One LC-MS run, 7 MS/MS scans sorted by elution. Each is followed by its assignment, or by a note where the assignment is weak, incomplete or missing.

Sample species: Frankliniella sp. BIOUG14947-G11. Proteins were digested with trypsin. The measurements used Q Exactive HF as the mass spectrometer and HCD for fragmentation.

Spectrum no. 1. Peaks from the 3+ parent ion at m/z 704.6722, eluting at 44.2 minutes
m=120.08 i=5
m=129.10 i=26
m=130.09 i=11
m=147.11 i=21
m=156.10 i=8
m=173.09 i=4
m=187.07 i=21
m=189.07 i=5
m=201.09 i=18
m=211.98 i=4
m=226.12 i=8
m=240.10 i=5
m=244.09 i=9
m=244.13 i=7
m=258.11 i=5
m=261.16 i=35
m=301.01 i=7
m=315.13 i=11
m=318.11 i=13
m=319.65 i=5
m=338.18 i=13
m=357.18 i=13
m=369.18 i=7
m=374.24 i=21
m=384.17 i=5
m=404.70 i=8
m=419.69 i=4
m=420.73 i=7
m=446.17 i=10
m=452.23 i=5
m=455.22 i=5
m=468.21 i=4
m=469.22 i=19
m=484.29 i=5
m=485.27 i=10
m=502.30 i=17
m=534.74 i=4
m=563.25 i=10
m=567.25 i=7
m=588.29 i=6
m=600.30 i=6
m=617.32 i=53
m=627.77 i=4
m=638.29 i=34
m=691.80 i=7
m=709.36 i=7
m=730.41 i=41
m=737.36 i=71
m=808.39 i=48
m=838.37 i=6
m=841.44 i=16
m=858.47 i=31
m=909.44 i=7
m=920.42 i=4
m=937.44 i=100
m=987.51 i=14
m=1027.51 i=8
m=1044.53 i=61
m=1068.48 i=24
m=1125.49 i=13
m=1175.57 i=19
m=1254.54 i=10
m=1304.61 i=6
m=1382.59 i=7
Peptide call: K[+72.0211]HNDAVAEMGEQIDQLNK 90%
PTMs: lactylation on K1 | Elemental formula: C87H142N26O33S | Explained intensity: 95% | Bonds covered: 16 of 17 | Order taken from the database: K1-H2
Peak assignments:
m=120.08 i=5 unknown
m=129.10 i=26 y1-H2O
m=130.09 i=11 y1-NH3
m=147.11 i=21 y1
m=156.10 i=8 unknown
m=173.09 i=4 int AE-CO
m=187.07 i=21 int DA
m=189.07 i=5 int MG
m=201.09 i=18 int AE
m=211.98 i=4 unknown
m=226.12 i=8 unknown
m=240.10 i=5 int EQ-H2O
m=244.09 i=9 int DQ
m=244.13 i=7 y2-NH3
m=258.11 i=5 int EQ
m=261.16 i=35 y2
m=301.01 i=7 unknown
m=315.13 i=11 int GEQ
m=318.11 i=13 int EMG
m=319.65 i=5 b5^2
m=338.18 i=13 b2
m=357.18 i=13 int QID
m=369.18 i=7 b6^2
m=374.24 i=21 y3
m=384.17 i=5 unknown
m=404.70 i=8 b7^2
m=419.69 i=4 unknown
m=420.73 i=7 y7-H2O^2
m=446.17 i=10 int MGEQ
m=452.23 i=5 b3
m=455.22 i=5 unknown
m=468.21 i=4 unknown
m=469.22 i=19 b8^2
m=484.29 i=5 y4-H2O
m=485.27 i=10 y4-NH3
m=502.30 i=17 y4
m=534.74 i=4 b9^2
m=563.25 i=10 b10^2
m=567.25 i=7 b4
m=588.29 i=6 y10^2
m=600.30 i=6 y5-NH3
m=617.32 i=53 y5
m=627.77 i=4 b11^2
m=638.29 i=34 b5
m=691.80 i=7 b12^2
m=709.36 i=7 a6
m=730.41 i=41 y6
m=737.36 i=71 b6
m=808.39 i=48 b7
m=838.37 i=6 unknown
m=841.44 i=16 y7-NH3
m=858.47 i=31 y7
m=909.44 i=7 a8
m=920.42 i=4 b8-NH3
m=937.44 i=100 b8
m=987.51 i=14 y8
m=1027.51 i=8 y9-NH3
m=1044.53 i=61 y9
m=1068.48 i=24 b9
m=1125.49 i=13 b10
m=1175.57 i=19 y10
m=1254.54 i=10 b11
m=1304.61 i=6 y11
m=1382.59 i=7 b12

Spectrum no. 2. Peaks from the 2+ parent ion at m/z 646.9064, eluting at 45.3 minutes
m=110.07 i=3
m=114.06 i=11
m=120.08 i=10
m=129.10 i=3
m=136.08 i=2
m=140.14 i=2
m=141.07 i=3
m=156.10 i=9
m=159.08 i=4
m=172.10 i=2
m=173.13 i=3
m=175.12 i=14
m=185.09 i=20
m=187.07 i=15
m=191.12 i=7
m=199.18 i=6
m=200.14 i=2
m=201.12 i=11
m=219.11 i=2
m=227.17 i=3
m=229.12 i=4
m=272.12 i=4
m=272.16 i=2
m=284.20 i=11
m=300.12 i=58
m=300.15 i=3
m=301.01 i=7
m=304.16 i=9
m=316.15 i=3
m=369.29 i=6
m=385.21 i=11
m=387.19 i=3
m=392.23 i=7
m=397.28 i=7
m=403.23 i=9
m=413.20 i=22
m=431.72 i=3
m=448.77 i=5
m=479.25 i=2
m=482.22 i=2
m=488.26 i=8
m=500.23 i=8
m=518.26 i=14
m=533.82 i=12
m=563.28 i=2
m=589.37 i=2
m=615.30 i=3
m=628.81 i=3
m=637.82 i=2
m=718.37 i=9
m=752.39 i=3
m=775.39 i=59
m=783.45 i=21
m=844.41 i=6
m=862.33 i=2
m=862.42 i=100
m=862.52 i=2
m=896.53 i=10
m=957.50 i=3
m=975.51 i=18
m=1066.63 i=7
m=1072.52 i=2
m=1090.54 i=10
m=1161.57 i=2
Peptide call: LLGIIHGLTK[+72.0211]R 80%
Peak assignments:
m=110.07 i=3 H immonium
m=114.06 i=11 unknown
m=120.08 i=10 unknown
m=129.10 i=3 unknown
m=136.08 i=2 unknown
m=140.14 i=2 unknown
m=141.07 i=3 unknown
m=156.10 i=9 unknown
m=159.08 i=4 unknown
m=172.10 i=2 unknown
m=173.13 i=3 unknown
m=175.12 i=14 y1
m=185.09 i=20 unknown
m=187.07 i=15 unknown
m=191.12 i=7 unknown
m=199.18 i=6 a2
m=200.14 i=2 unknown
m=201.12 i=11 unknown
m=219.11 i=2 unknown
m=227.17 i=3 b2
m=229.12 i=4 unknown
m=272.12 i=4 unknown
m=272.16 i=2 unknown
m=284.20 i=11 b3
m=300.12 i=58 unknown
m=300.15 i=3 unknown
m=301.01 i=7 unknown
m=304.16 i=9 unknown
m=316.15 i=3 unknown
m=369.29 i=6 a4
m=385.21 i=11 unknown
m=387.19 i=3 unknown
m=392.23 i=7 y6^2
m=397.28 i=7 b4
m=403.23 i=9 unknown
m=413.20 i=22 unknown
m=431.72 i=3 unknown
m=448.77 i=5 y7^2
m=479.25 i=2 unknown
m=482.22 i=2 unknown
m=488.26 i=8 unknown
m=500.23 i=8 unknown
m=518.26 i=14 unknown
m=533.82 i=12 y9^2
m=563.28 i=2 unknown
m=589.37 i=2 y4
m=615.30 i=3 unknown
m=628.81 i=3 unknown
m=637.82 i=2 unknown
m=718.37 i=9 unknown
m=752.39 i=3 unknown
m=775.39 i=59 unknown
m=783.45 i=21 y6
m=844.41 i=6 unknown
m=862.33 i=2 unknown
m=862.42 i=100 unknown
m=862.52 i=2 unknown
m=896.53 i=10 y7
m=957.50 i=3 unknown
m=975.51 i=18 unknown
m=1066.63 i=7 y9
m=1072.52 i=2 unknown
m=1090.54 i=10 unknown
m=1161.57 i=2 unknown

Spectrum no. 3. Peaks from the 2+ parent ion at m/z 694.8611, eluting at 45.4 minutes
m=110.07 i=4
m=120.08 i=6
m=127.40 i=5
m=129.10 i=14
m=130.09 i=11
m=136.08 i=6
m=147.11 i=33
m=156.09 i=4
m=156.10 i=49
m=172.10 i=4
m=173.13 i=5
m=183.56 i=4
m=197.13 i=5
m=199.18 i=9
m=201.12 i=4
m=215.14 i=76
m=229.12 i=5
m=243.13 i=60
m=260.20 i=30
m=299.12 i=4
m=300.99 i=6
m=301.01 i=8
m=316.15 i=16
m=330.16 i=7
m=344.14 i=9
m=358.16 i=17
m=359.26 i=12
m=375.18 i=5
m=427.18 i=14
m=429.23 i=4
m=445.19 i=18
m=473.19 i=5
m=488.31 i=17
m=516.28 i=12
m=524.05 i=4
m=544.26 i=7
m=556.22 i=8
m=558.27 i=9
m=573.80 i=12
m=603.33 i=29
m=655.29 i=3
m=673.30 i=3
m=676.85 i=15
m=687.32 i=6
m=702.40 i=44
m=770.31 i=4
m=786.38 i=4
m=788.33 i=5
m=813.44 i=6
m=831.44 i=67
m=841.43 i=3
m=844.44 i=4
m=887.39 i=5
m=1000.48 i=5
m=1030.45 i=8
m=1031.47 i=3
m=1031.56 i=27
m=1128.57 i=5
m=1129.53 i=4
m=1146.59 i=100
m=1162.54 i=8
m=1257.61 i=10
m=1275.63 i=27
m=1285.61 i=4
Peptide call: LEDK[+72.0211]EVDEVLK 90%
PTMs: lactylation on K4 | Elemental formula: C60H101N13O24 | Explained intensity: 79% | Bonds covered: 10 of 10 | Order taken from the database: none
Peak assignments:
m=110.07 i=4 unknown
m=120.08 i=6 unknown
m=127.40 i=5 unknown
m=129.10 i=14 y1-H2O
m=130.09 i=11 y1-NH3
m=136.08 i=6 unknown
m=147.11 i=33 y1
m=156.09 i=4 unknown
m=156.10 i=49 unknown
m=172.10 i=4 unknown
m=173.13 i=5 unknown
m=183.56 i=4 unknown
m=197.13 i=5 unknown
m=199.18 i=9 unknown
m=201.12 i=4 int EV-CO
m=215.14 i=76 a2
m=229.12 i=5 int EV
m=243.13 i=60 b2
m=260.20 i=30 y2
m=299.12 i=4 unknown
m=300.99 i=6 unknown
m=301.01 i=8 unknown
m=316.15 i=16 int DK[+72.0211]
m=330.16 i=7 a3
m=344.14 i=9 int EVD
m=358.16 i=17 b3
m=359.26 i=12 y3
m=375.18 i=5 unknown
m=427.18 i=14 int EDK[+72.0211]-H2O
m=429.23 i=4 int K[+72.0211]EV
m=445.19 i=18 int EDK[+72.0211]
m=473.19 i=5 int EVDE
m=488.31 i=17 y4
m=516.28 i=12 y8^2
m=524.05 i=4 unknown
m=544.26 i=7 int DK[+72.0211]EV
m=556.22 i=8 unknown
m=558.27 i=9 b4
m=573.80 i=12 y9^2
m=603.33 i=29 y5
m=655.29 i=3 unknown
m=673.30 i=3 unknown
m=676.85 i=15 unknown
m=687.32 i=6 b5
m=702.40 i=44 y6
m=770.31 i=4 unknown
m=786.38 i=4 b6
m=788.33 i=5 unknown
m=813.44 i=6 y7-H2O
m=831.44 i=67 y7
m=841.43 i=3 unknown
m=844.44 i=4 unknown
m=887.39 i=5 unknown
m=1000.48 i=5 unknown
m=1030.45 i=8 b8
m=1031.47 i=3 unknown
m=1031.56 i=27 y8
m=1128.57 i=5 y9-H2O
m=1129.53 i=4 b9
m=1146.59 i=100 y9
m=1162.54 i=8 unknown
m=1257.61 i=10 y10-H2O
m=1275.63 i=27 y10
m=1285.61 i=4 unknown

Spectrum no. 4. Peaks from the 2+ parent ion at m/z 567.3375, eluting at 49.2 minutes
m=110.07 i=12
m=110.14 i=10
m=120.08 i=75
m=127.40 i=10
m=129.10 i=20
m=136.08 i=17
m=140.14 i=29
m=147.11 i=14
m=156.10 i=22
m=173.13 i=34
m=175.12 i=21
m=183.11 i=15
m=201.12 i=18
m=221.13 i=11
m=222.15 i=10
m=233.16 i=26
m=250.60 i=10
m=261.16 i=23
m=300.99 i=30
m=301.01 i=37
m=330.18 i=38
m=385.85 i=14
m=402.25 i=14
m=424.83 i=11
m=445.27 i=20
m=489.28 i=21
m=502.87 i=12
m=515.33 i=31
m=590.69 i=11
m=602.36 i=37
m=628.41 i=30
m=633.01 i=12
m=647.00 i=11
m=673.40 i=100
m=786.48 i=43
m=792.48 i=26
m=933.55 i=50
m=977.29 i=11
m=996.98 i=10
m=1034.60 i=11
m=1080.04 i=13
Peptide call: VTFLALNK[+72.0211]R 90%
PTMs: lactylation on K8 | Elemental formula: C52H88N14O14 | Explained intensity: 53% | Bonds covered: 7 of 8 | Order taken from the database: N7-K8
Peak assignments:
m=110.07 i=12 unknown
m=110.14 i=10 unknown
m=120.08 i=75 F immonium
m=127.40 i=10 unknown
m=129.10 i=20 unknown
m=136.08 i=17 unknown
m=140.14 i=29 unknown
m=147.11 i=14 unknown
m=156.10 i=22 unknown
m=173.13 i=34 a2
m=175.12 i=21 y1
m=183.11 i=15 b2-H2O
m=201.12 i=18 b2
m=221.13 i=11 unknown
m=222.15 i=10 unknown
m=233.16 i=26 int FL-CO
m=250.60 i=10 unknown
m=261.16 i=23 int FL
m=300.99 i=30 unknown
m=301.01 i=37 unknown
m=330.18 i=38 b3-H2O
m=385.85 i=14 unknown
m=402.25 i=14 unknown
m=424.83 i=11 unknown
m=445.27 i=20 unknown
m=489.28 i=21 y3
m=502.87 i=12 unknown
m=515.33 i=31 unknown
m=590.69 i=11 unknown
m=602.36 i=37 y4
m=628.41 i=30 unknown
m=633.01 i=12 unknown
m=647.00 i=11 unknown
m=673.40 i=100 y5
m=786.48 i=43 y6
m=792.48 i=26 unknown
m=933.55 i=50 y7
m=977.29 i=11 unknown
m=996.98 i=10 unknown
m=1034.60 i=11 y8
m=1080.04 i=13 unknown

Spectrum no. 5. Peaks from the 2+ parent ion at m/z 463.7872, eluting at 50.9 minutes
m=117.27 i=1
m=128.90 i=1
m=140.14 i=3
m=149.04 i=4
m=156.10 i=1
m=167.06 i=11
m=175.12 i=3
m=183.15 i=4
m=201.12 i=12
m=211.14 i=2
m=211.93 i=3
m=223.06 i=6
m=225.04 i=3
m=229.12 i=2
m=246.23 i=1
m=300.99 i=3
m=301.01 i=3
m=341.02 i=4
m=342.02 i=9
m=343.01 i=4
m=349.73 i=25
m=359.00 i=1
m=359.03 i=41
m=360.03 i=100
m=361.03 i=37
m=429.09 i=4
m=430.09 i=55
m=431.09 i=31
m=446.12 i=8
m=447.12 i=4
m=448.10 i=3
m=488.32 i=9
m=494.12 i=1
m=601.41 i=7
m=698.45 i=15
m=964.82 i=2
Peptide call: DLPILK[+72.0211]R 90%
PTMs: lactylation on K6 | Elemental formula: C42H75N11O12 | Explained intensity: 17% | Bonds covered: 4 of 6 | Order taken from the database: D1-L2, L5-K6
Peak assignments:
m=117.27 i=1 unknown
m=128.90 i=1 unknown
m=140.14 i=3 unknown
m=149.04 i=4 unknown
m=156.10 i=1 unknown
m=167.06 i=11 unknown
m=175.12 i=3 y1
m=183.15 i=4 unknown
m=201.12 i=12 a2
m=211.14 i=2 unknown
m=211.93 i=3 unknown
m=223.06 i=6 unknown
m=225.04 i=3 unknown
m=229.12 i=2 b2
m=246.23 i=1 unknown
m=300.99 i=3 unknown
m=301.01 i=3 unknown
m=341.02 i=4 unknown
m=342.02 i=9 unknown
m=343.01 i=4 unknown
m=349.73 i=25 y5^2
m=359.00 i=1 unknown
m=359.03 i=41 unknown
m=360.03 i=100 unknown
m=361.03 i=37 unknown
m=429.09 i=4 unknown
m=430.09 i=55 unknown
m=431.09 i=31 unknown
m=446.12 i=8 unknown
m=447.12 i=4 unknown
m=448.10 i=3 unknown
m=488.32 i=9 y3
m=494.12 i=1 unknown
m=601.41 i=7 y4
m=698.45 i=15 y5
m=964.82 i=2 unknown

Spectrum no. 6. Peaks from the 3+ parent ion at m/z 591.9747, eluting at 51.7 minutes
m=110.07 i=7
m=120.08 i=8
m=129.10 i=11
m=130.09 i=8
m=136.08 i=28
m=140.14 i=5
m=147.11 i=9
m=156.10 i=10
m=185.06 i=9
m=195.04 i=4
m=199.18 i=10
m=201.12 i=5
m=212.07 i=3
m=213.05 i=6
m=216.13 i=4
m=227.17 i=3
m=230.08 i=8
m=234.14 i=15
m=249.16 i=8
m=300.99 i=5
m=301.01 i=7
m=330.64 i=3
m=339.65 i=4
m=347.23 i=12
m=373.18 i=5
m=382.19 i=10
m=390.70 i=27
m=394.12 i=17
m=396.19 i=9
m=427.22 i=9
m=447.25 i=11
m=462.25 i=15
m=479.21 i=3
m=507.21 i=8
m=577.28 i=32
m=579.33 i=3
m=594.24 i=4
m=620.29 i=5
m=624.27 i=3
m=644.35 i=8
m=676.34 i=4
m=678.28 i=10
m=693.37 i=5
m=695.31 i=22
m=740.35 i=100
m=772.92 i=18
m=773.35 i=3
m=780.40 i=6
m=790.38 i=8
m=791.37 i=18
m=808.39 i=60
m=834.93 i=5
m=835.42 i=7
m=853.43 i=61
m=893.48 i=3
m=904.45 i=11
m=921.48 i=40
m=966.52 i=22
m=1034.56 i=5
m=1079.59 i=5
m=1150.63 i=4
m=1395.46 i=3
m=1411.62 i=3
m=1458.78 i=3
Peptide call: DNGK[+72.0211]HALIIYDDLSK 90%
PTMs: lactylation on K4 | Elemental formula: C78H124N20O27 | Explained intensity: 81% | Bonds covered: 12 of 14 | Order taken from the database: D1-N2, G3-K4
Peak assignments:
m=110.07 i=7 H immonium
m=120.08 i=8 unknown
m=129.10 i=11 y1-H2O
m=130.09 i=8 y1-NH3
m=136.08 i=28 Y immonium
m=140.14 i=5 unknown
m=147.11 i=9 y1
m=156.10 i=10 unknown
m=185.06 i=9 unknown
m=195.04 i=4 unknown
m=199.18 i=10 int LI-CO
m=201.12 i=5 int LS
m=212.07 i=3 b2-H2O
m=213.05 i=6 b2-NH3
m=216.13 i=4 y2-H2O
m=227.17 i=3 int LI
m=230.08 i=8 b2
m=234.14 i=15 y2
m=249.16 i=8 unknown
m=300.99 i=5 unknown
m=301.01 i=7 unknown
m=330.64 i=3 unknown
m=339.65 i=4 b6-NH3^2
m=347.23 i=12 y3
m=373.18 i=5 unknown
m=382.19 i=10 unknown
m=390.70 i=27 unknown
m=394.12 i=17 int YDD
m=396.19 i=9 b7-NH3^2
m=427.22 i=9 y7^2
m=447.25 i=11 unknown
m=462.25 i=15 y4
m=479.21 i=3 unknown
m=507.21 i=8 int IYDD
m=577.28 i=32 y5
m=579.33 i=3 unknown
m=594.24 i=4 unknown
m=620.29 i=5 unknown
m=624.27 i=3 b5
m=644.35 i=8 y11^2
m=676.34 i=4 unknown
m=678.28 i=10 b6-NH3
m=693.37 i=5 unknown
m=695.31 i=22 b6
m=740.35 i=100 y6
m=772.92 i=18 y13^2
m=773.35 i=3 unknown
m=780.40 i=6 a7
m=790.38 i=8 b7-H2O
m=791.37 i=18 b7-NH3
m=808.39 i=60 b7
m=834.93 i=5 unknown
m=835.42 i=7 y7-H2O
m=853.43 i=61 y7
m=893.48 i=3 a8
m=904.45 i=11 b8-NH3
m=921.48 i=40 b8
m=966.52 i=22 y8
m=1034.56 i=5 b9
m=1079.59 i=5 y9
m=1150.63 i=4 y10
m=1395.46 i=3 unknown
m=1411.62 i=3 unknown
m=1458.78 i=3 unknown

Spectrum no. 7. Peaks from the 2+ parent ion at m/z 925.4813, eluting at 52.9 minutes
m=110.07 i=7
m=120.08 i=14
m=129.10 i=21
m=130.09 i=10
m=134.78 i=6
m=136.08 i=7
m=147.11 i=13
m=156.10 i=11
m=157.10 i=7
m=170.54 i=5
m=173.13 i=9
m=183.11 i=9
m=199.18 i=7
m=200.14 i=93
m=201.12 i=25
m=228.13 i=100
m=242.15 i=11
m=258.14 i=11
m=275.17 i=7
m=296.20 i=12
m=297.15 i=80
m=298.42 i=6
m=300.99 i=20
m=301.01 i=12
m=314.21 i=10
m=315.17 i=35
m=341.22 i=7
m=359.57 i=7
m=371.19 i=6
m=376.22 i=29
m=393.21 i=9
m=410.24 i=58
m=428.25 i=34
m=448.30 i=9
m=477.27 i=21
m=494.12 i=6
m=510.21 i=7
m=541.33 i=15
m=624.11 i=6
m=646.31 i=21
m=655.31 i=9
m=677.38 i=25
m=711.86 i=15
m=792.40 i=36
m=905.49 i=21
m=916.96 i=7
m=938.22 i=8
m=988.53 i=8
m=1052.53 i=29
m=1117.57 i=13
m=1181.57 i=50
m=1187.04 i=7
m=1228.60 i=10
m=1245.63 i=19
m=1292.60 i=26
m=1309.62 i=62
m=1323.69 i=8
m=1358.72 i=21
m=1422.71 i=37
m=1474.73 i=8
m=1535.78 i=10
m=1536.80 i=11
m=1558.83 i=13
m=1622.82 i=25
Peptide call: NISLLQEM[+15.9949]LDK[+72.0211]TTQK 90%
PTMs: oxidation on M8 and lactylation on K11 | Elemental formula: C78H136N20O29S | Explained intensity: 85% | Bonds covered: 13 of 14 | Order taken from the database: N1-I2
Peak assignments:
m=110.07 i=7 unknown
m=120.08 i=14 unknown
m=129.10 i=21 y1-H2O
m=130.09 i=10 y1-NH3
m=134.78 i=6 unknown
m=136.08 i=7 unknown
m=147.11 i=13 y1
m=156.10 i=11 unknown
m=157.10 i=7 unknown
m=170.54 i=5 unknown
m=173.13 i=9 int IS-CO
m=183.11 i=9 int IS-H2O
m=199.18 i=7 unknown
m=200.14 i=93 a2
m=201.12 i=25 int IS
m=228.13 i=100 b2
m=242.15 i=11 int LQ
m=258.14 i=11 y2-NH3
m=275.17 i=7 y2
m=296.20 i=12 int ISL-H2O
m=297.15 i=80 b3-H2O
m=298.42 i=6 unknown
m=300.99 i=20 unknown
m=301.01 i=12 unknown
m=314.21 i=10 int ISL
m=315.17 i=35 b3
m=341.22 i=7 unknown
m=359.57 i=7 unknown
m=371.19 i=6 int LQE
m=376.22 i=29 y3
m=393.21 i=9 unknown
m=410.24 i=58 b4-H2O
m=428.25 i=34 b4
m=448.30 i=9 unknown
m=477.27 i=21 y4
m=494.12 i=6 unknown
m=510.21 i=7 unknown
m=541.33 i=15 b5
m=624.11 i=6 unknown
m=646.31 i=21 y10-H2O^2
m=655.31 i=9 y10^2
m=677.38 i=25 y5
m=711.86 i=15 y11^2
m=792.40 i=36 y6
m=905.49 i=21 y7
m=916.96 i=7 parent-NH3^2
m=938.22 i=8 unknown
m=988.53 i=8 y8-CH4SO
m=1052.53 i=29 y8
m=1117.57 i=13 y9-CH4SO
m=1181.57 i=50 y9
m=1187.04 i=7 unknown
m=1228.60 i=10 unknown
m=1245.63 i=19 y10-CH4SO
m=1292.60 i=26 y10-NH3
m=1309.62 i=62 y10
m=1323.69 i=8 unknown
m=1358.72 i=21 y11-CH4SO
m=1422.71 i=37 y11
m=1474.73 i=8 b12
m=1535.78 i=10 y12
m=1536.80 i=11 unknown
m=1558.83 i=13 y13-CH4SO
m=1622.82 i=25 y13